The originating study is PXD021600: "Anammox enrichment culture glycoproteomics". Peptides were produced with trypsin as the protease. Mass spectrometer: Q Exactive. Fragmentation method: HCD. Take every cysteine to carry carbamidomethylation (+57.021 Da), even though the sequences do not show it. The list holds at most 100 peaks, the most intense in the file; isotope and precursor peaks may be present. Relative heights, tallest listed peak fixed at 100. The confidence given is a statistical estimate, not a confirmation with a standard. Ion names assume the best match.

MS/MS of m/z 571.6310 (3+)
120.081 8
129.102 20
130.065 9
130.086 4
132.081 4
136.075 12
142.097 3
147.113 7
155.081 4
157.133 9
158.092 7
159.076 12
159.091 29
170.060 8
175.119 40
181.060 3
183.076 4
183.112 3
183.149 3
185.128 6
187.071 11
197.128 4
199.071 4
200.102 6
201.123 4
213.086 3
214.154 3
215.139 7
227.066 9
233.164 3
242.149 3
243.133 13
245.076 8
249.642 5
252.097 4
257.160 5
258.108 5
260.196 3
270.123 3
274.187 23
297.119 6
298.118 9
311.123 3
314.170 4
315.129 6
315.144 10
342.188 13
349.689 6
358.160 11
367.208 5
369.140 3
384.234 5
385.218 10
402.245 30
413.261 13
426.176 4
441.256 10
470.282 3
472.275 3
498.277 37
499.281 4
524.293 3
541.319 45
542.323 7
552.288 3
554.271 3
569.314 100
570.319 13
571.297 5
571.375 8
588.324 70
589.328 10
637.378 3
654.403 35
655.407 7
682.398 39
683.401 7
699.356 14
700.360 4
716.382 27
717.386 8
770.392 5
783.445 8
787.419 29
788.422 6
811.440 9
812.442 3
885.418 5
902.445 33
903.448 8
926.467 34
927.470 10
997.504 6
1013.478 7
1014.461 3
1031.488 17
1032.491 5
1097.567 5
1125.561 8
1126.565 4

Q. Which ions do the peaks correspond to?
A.
m/z 175.119: y1 +R
m/z 274.187: y2 +V
m/z 402.245: y3 +Q
m/z 588.324: y4 +W
m/z 716.382: y5 +Q
m/z 787.419: y6 +A
m/z 902.445: y7 +D
m/z 1031.488: y8 +E
m/z 342.188: b3 +RGQ
m/z 441.256: b4 +V
m/z 498.277: b5 +G
m/z 249.642: b5(2+)
m/z 569.314: b6 +A
m/z 682.398: b7 +L
m/z 811.440: b8 +E
m/z 926.467: b9 +D
m/z 997.504: b10 +A
m/z 1125.561: b11 +Q
m/z 158.092: y1-NH3
m/z 257.160: y2-NH3
m/z 384.234: y3-H2O
m/z 385.218: y3-NH3
m/z 699.356: y5-NH3
m/z 770.392: y6-NH3
m/z 885.418: y7-NH3
m/z 1013.478: y8-H2O
m/z 1014.461: y8-NH3
m/z 552.288: b6-NH3
m/z 413.261: a4
m/z 470.282: a5
m/z 541.319: a6
m/z 654.403: a7
m/z 783.445: a8
m/z 1097.567: a11
m/z 157.133: int AL-CO
m/z 159.076: int DA-CO
m/z 185.128: int AL
m/z 187.071: int DA
m/z 200.102: int AQ
m/z 215.139: int LE-CO
m/z 227.066: int ED-H2O
m/z 242.149: int GAL
m/z 243.133: int LE
m/z 245.076: int ED
m/z 314.170: int ALE
m/z 315.129: int DAQ
m/z 315.144: int QW
m/z 358.160: int LED
m/z 159.091: imm(W)
m/z 499.281: b5 iso1
m/z 542.323: a6 iso1
m/z 570.319: b6 iso1
m/z 589.328: y4 iso1
m/z 655.407: a7 iso1
m/z 683.401: b7 iso1
m/z 700.360: y5-NH3 iso1
m/z 717.386: y5 iso1
m/z 788.422: y6 iso1
m/z 812.442: b8 iso1
m/z 903.448: y7 iso1
m/z 927.470: b9 iso1
m/z 1032.491: y8 iso1
m/z 1126.565: b11 iso1

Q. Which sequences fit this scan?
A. RGQVGALEDAQWQVR (near certain)

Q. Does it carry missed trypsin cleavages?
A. 1 (after R1).

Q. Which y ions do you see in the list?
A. y1, y2, y3, y4, y5, y6, y7 and y8.

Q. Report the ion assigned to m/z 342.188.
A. m/z 342.188 = b3; the first 3 residues (RGQ), charge 1+.